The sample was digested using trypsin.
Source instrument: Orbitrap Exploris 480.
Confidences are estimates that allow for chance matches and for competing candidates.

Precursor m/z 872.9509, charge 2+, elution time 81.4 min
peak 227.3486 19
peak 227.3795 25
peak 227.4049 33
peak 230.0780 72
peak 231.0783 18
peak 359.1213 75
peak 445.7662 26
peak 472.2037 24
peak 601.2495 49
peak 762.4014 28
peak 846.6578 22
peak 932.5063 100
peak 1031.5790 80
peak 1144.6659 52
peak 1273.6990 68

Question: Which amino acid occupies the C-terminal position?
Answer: Lysine, i.e. K.

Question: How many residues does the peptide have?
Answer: Number of residues: 15.

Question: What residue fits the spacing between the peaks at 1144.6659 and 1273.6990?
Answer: The gap is 129.0331, which matches glutamate (E), residue mass 129.0426.

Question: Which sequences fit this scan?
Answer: NDEIEIVGIKEETQK
Conf.: 99%

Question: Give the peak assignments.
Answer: y6 at 762.4014 | y8 at 932.5063 | y9 at 1031.5790 | y10 at 1144.6659 | y11 at 1273.6990 | b2 at 230.0780 | b3 at 359.1213 | b4 at 472.2037 | b5 at 601.2495

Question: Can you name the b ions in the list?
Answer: b2, b3, b4 and b5.

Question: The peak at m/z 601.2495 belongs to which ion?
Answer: The peak at m/z 601.2495 is assigned to b5, which represents the first 5 residues (NDEIE), charge 1+.

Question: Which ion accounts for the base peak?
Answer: Assignment for m/z 932.5063: y8, i.e. the last 8 residues (GIKEETQK), charge 1+.

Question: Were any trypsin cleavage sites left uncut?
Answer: Yes, 1; the enzyme did not cut after K10.